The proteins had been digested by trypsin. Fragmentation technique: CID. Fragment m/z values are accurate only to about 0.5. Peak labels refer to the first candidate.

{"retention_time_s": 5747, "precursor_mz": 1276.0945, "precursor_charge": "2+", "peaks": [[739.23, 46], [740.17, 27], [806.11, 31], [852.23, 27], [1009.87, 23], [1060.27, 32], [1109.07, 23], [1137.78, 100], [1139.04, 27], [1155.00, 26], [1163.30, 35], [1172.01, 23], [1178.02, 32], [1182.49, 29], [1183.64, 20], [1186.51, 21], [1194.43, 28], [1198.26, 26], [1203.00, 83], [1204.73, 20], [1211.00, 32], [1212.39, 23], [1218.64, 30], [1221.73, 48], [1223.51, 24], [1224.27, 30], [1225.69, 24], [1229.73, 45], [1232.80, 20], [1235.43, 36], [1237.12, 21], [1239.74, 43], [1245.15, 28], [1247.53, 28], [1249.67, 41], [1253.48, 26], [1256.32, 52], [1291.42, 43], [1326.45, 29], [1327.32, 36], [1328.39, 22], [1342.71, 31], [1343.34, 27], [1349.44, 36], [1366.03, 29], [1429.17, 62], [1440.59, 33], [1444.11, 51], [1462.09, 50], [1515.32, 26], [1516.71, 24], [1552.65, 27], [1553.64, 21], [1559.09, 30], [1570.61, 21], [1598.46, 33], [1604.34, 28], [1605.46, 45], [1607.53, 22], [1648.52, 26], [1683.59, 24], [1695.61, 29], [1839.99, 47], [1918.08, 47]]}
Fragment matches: none
Putative peptide: no peptide assigned